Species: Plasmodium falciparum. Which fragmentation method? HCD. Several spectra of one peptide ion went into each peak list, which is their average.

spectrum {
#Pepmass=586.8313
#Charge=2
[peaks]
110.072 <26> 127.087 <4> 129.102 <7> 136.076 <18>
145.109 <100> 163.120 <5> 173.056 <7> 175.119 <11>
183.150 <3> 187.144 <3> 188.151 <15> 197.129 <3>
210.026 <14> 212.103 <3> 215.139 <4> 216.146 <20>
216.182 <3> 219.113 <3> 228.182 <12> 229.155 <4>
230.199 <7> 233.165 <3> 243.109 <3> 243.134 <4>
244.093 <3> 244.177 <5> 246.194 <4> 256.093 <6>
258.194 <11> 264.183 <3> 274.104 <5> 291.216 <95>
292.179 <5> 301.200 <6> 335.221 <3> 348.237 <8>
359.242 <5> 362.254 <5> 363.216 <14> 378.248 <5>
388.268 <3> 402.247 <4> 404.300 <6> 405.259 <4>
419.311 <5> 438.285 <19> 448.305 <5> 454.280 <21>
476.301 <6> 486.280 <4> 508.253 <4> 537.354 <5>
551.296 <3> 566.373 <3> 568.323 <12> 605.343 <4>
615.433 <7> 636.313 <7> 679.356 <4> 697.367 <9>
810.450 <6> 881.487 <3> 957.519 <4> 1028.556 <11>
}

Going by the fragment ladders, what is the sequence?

With m/z 586.8313 and charge 2+, the precursor has a neutral mass of 1171.648 Da.

Reading from the C-terminal end, the y series starts at water plus a proton (19.018):
y1 291.216: +272.198 = K(+144.10)
y2 454.280: +163.064 = Y
y3 568.323: +114.043 = N
y4 697.367: +129.044 = E
y5 810.450: +113.083 = L/I
y6 957.519: +147.069 = F
Last y ion to MH+: 215.14 = A with the terminal +144.10

b series (read from the N-terminus; start 1.007, a proton):
b1 216.146: +215.139 = A with the terminal +144.10
b2 363.216: +147.070 = F
b3 476.301: +113.085 = L/I
b4 605.343: +129.042 = E
(MH+ - H2O) less the final b ion: 549.30 = a gap, not read here

The match is [iTRAQ4plex]-AFLENYK[iTRAQ4plex] (calculated mass 1171.648 Da). The steps do not tell L from I, so the letters chosen there are not shown by the ladders.

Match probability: 0.99
Fragment assignments: cleaved tag 145.11; y1 291.22; y2 454.28; b1 216.15; imm. Y 136.08; a1 188.15; b2 363.22; y3 568.32; y4 697.37; b3 476.30; y5 810.45; a3 448.31; y6 957.52; b4 605.34; y4-H2O 679.36; a2 335.22; y3-NH3 551.30